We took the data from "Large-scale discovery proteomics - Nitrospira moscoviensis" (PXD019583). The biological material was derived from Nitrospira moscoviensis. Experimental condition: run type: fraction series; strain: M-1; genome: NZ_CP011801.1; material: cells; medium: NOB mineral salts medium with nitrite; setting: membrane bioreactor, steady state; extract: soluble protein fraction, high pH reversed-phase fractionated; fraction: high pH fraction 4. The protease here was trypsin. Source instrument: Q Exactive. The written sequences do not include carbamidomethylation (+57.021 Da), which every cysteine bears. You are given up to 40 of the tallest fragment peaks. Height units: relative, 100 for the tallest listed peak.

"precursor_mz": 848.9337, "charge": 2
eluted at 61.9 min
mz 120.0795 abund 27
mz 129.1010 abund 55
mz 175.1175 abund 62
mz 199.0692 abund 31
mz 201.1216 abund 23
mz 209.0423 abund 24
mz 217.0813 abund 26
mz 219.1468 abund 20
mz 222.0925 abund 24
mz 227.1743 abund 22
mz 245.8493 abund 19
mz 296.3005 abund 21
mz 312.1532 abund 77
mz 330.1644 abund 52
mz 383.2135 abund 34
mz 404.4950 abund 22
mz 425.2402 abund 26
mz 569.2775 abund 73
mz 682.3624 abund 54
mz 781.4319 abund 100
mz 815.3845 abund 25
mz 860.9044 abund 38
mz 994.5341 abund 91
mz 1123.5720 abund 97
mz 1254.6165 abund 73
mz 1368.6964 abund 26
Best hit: ESILMENVVIGEHAR, probability 99%
Modifications: none; Elemental formula: C72H121N21O24S; Mass error: -5.0 ppm; Share of listed intensity explained: 74%; Bond coverage: 10 of 14; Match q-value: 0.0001; Precursor neutral mass: 1695.853 Da; Order not shown by the fragments: E1-S2, N7-V8, G11-E12, H13-A14
What each peak is: y1 (175.1175), b2-H2O (199.0692), int SI (201.1216), b2 (217.0813), int IL (227.1743), b3-H2O (312.1532), b3 (330.1644), y3 (383.2135), b4-H2O (425.2402), y5 (569.2775), y6 (682.3624), y7 (781.4319), y9 (994.5341), y10 (1123.5720), y11 (1254.6165)